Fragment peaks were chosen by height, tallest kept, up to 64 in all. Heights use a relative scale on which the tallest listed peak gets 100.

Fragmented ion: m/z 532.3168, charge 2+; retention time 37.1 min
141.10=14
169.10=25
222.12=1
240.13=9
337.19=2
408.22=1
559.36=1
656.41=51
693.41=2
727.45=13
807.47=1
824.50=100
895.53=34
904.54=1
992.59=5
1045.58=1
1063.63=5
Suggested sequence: APAPAPARSLL (99%)
Error: +0.4 ppm | Explained intensity: 98% | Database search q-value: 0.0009 | From protein: Biogenesis of lysosome-related organelles complex 1 subunit 3 (BLOC1S3, Q6QNY0) | Residues: 99-109 | Precursor neutral mass: 1062.619 Da
Explained peaks:
141.10=14 [a2]
169.10=25 [b2]
222.12=1 [b3-H2O]
240.13=9 [b3]
337.19=2 [b4]
408.22=1 [b5]
559.36=1 [y5]
656.41=51 [y6]
693.41=2 [n/a]
727.45=13 [y7]
807.47=1 [y8-NH3]
824.50=100 [y8]
895.53=34 [y9]
904.54=1 [n/a]
992.59=5 [y10]
1045.58=1 [n/a]
1063.63=5 [precursor]

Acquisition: Biological source: Homo sapiens. Sample conditions: strain: C1R.B*07:02; material: B-lymphoblastoid cells; genotype: transfected with HLA-B*07:02; treatment: uninfected; extract: HLA class I peptides immunopurified with W6/32 antibody; fraction: pool 6. Which protease was used? None; the peptides were measured undigested. Acquisition was done on Q Exactive.